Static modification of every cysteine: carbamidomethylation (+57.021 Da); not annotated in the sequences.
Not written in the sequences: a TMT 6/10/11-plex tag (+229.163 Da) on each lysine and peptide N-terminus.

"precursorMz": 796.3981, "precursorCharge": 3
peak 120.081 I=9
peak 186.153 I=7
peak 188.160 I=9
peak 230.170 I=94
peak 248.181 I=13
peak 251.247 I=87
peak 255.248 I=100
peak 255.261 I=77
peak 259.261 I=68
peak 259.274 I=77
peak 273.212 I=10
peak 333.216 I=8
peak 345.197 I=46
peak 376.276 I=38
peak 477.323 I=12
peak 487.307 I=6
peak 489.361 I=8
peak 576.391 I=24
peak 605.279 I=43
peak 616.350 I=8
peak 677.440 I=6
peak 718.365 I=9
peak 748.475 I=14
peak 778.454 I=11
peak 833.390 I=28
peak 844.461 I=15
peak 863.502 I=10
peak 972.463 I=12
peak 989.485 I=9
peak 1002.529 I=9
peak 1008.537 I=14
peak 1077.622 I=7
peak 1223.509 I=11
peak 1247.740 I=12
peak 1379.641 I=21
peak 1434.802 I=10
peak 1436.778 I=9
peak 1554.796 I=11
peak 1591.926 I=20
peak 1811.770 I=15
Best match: MEDIDRQFDTESDSLK, probability 99%
Mods: only the fixed ones
Formula: C95[13C]8H165N23[15N]2O37S
Backbone bonds with an ion: 9 of 15
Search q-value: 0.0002
Precursor neutral mass: 2386.172 Da
Order taken from the database: M1-D3, Q7-D9, T10-E11, S12-D13
Annotated peaks: F immonium 120.08; whole tag 230.17; a1 333.22; y1 376.28; y2 489.36; y3 576.39; b3 605.28; b4 718.37; y5 778.45; b5 833.39; b6-NH3 972.46; b6 989.49; y7 1008.54; b9 1379.64; y11 1554.80; b13 1811.77

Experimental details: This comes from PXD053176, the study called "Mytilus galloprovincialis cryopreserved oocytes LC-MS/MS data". Origin (species): Mytilus galloprovincialis. Conditions of this sample: material: oocytes; multiplexed conditions: seawater control, DMSO 1.5 M, ethylene glycol 1.5 M, each cryoprotectant with flash freezing or monitored slow freezing; fraction: 3. The digest was prepared with trypsin. Data acquired on LTQ Orbitrap Elite.